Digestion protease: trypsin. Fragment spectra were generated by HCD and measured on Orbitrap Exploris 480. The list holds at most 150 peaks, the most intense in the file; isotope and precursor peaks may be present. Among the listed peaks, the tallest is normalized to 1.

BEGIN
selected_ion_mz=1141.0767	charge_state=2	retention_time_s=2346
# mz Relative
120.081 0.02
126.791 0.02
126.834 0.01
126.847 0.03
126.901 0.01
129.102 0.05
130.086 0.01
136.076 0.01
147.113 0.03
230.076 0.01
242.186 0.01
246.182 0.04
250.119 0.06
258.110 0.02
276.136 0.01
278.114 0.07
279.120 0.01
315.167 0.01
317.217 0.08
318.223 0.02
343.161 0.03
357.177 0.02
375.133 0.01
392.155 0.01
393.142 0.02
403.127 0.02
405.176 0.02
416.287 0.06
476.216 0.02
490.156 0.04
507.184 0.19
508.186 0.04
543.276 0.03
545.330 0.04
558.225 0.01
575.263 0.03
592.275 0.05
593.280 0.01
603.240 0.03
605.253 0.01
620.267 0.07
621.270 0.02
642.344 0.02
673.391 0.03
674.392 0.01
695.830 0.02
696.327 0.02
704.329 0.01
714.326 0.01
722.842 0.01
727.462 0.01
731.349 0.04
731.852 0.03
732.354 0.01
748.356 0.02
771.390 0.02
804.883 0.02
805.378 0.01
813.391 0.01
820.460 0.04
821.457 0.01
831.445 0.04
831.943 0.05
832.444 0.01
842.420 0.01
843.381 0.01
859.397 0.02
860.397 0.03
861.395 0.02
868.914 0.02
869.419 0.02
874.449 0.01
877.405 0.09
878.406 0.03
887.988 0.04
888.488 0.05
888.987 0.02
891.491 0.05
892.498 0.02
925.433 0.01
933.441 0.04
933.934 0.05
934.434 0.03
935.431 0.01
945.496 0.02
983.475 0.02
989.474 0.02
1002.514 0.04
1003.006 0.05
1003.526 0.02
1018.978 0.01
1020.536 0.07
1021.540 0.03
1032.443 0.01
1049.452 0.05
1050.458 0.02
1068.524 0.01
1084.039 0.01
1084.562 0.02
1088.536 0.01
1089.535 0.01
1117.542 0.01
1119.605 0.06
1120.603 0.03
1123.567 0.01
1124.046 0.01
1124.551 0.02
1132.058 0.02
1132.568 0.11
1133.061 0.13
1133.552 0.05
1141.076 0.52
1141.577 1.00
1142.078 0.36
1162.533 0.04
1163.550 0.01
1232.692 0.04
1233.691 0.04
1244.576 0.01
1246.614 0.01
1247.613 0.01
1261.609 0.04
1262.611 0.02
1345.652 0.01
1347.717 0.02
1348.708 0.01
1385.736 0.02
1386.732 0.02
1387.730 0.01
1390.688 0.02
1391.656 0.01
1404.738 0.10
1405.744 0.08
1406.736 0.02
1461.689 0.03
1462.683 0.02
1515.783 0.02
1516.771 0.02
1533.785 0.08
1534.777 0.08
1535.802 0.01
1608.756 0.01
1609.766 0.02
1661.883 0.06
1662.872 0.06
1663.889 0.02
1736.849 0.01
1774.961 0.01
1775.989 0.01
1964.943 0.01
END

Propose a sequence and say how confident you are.
NYNDIKEGDIVEAFQEVAVK (high)

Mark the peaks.
mz,ion
147.113,y(1)+ +K
246.182,y(2)+ +V
317.217,y(3)+ +A
416.287,y(4)+ +V
545.330,y(5)+ +E
673.391,y(6)+ +Q
820.460,y(7)+ +F
891.491,y(8)+ +A
1020.536,y(9)+ +E
1119.605,y(10)+ +V
1232.692,y(11)+ +I
1347.717,y(12)+ +D
1404.738,y(13)+ +G
1533.785,y(14)+ +E
1661.883,y(15)+ +K
831.445,y(15)++
1774.961,y(16)+ +I
887.988,y(16)++
945.496,y(17)++ +D
1002.514,y(18)++ +N
1084.039,y(19)++ +Y
278.114,b(2)+ +NY
392.155,b(3)+ +N
507.184,b(4)+ +D
620.267,b(5)+ +I
748.356,b(6)+ +K
877.405,b(7)+ +E
1049.452,b(9)+ +GD
1162.533,b(10)+ +I
1261.609,b(11)+ +V
695.830,b(12)++ +E
1461.689,b(13)+ +A
731.349,b(13)++
1608.756,b(14)+ +F
804.883,b(14)++
868.914,b(15)++ +Q
933.441,b(16)++ +E
1964.943,b(17)+ +V
129.102,y(1)-H2O+
130.086,y(1)-NH3+
1386.732,y(13)-H2O+
1515.783,y(14)-H2O+
1516.771,y(14)-NH3+
375.133,b(3)-NH3+
490.156,b(4)-NH3+
603.240,b(5)-NH3+
859.397,b(7)-H2O+
1244.576,b(11)-NH3+
722.842,b(13)-NH3++
860.397,b(15)-NH3++
250.119,a(2)+
592.275,a(5)+
1132.058,p-H2O++
1132.568,p-NH3++
1141.076,p++
230.076,int ND
242.186,int IK
258.110,int QE
276.136,int FQ
315.167,int KEG
343.161,int NDI
357.177,int QEV
393.142,int YND
405.176,int FQE
476.216,int EAFQ
120.081,imm(F)
136.076,imm(Y)
279.120,b(2)+ iso1
318.223,y(3)+ iso1
508.186,b(4)+ iso1
593.280,a(5)+ iso1
621.270,b(5)+ iso1
674.392,y(6)+ iso1
696.327,b(12)++ iso1
731.852,b(13)++ iso1
732.354,b(13)++ iso2
805.378,b(14)++ iso1
821.457,y(7)+ iso1
831.943,y(15)++ iso1
832.444,y(15)++ iso2
869.419,b(15)++ iso1
878.406,b(7)+ iso1
888.488,y(16)++ iso1
888.987,y(16)++ iso2
892.498,y(8)+ iso1
933.934,b(16)++ iso1
934.434,b(16)++ iso2
1021.540,y(9)+ iso1
1050.458,b(9)+ iso1
1120.603,y(10)+ iso1
1133.061,p-NH3++ iso1
1141.577,p++ iso1
1142.078,p++ iso2
1233.691,y(11)+ iso1
1262.611,b(11)+ iso1
1387.730,y(13)-H2O+ iso1
1405.744,y(13)+ iso1
1406.736,y(13)+ iso2
1462.683,b(13)+ iso1
1534.777,y(14)+ iso1
1609.766,b(14)+ iso1

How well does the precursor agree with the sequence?
The m/z calculates to 1141.0710, so the error is +5.0 ppm.